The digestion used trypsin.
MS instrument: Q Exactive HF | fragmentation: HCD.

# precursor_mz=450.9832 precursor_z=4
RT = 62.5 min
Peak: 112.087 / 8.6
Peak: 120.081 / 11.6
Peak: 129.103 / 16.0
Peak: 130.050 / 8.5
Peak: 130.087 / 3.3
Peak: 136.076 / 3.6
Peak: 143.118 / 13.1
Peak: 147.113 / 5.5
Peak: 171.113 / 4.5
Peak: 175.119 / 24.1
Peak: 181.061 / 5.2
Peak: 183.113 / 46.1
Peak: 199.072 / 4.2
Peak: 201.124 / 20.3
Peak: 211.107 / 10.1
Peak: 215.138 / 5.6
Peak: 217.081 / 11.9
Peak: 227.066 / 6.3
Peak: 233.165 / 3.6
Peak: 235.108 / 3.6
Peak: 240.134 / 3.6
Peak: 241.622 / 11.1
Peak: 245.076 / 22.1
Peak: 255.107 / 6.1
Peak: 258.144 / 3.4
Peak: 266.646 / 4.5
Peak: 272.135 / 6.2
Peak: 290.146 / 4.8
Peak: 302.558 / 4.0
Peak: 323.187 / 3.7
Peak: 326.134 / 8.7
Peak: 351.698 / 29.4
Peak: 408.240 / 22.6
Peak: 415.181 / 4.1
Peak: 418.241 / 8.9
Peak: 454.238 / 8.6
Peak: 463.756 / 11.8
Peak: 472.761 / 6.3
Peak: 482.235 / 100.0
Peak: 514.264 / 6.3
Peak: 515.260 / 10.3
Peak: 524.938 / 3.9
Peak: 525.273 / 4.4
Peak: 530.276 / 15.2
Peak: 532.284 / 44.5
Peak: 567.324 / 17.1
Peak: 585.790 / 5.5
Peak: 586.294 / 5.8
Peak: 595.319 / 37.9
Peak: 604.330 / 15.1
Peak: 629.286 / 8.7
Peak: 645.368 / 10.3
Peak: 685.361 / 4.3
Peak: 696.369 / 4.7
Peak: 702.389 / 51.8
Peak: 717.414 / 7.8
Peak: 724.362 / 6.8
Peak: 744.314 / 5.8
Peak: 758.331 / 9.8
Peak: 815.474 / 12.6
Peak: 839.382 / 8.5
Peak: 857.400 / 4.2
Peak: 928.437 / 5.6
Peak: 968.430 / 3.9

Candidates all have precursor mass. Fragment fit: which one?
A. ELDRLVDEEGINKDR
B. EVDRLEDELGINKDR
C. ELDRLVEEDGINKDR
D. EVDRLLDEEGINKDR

Pick B, EVDRLEDELGINKDR. The matched b and y ions number 10 for A, 15 for B, 10 for C and 10 for D.

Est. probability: 0.99
Peaks accounted for: imm R-NH3 (112.087) | LG-CO internal (143.118) | LG internal (171.113) | y(1) (175.119) | a(2) (201.124) | b(2)-H2O (211.107) | ED-CO internal (217.081) | ED-H2O internal (227.066) | b(4)-H2O^2 (241.622) | ED internal (245.076) | y(4)^2 (266.646) | y(2)-H2O (272.135) | y(2) (290.146) | y(5)^2 (323.187) | b(3)-H2O (326.134) | y(6)^2 (351.698) | y(7)^2 (408.240) | DELG internal (415.181) | y(3) (418.241) | y(8)-H2O^2 (463.756) | y(8)^2 (472.761) | b(4)-H2O (482.235) | DRLE internal (514.264) | y(4)-NH3 (515.260) | y(13)^3 (524.938) | y(13)^3 M+1 (525.273) | y(9)^2 (530.276) | y(4) (532.284) | y(10)-H2O^2 (585.790) | y(10)-H2O^2 M+1 (586.294) | b(5)-H2O (595.319) | y(5) (645.368) | y(6)-NH3 (685.361) | y(6) (702.389) | b(6)-H2O (724.362) | y(7) (815.474) | b(7)-H2O (839.382) | b(7) (857.400) | b(8)-H2O (968.430)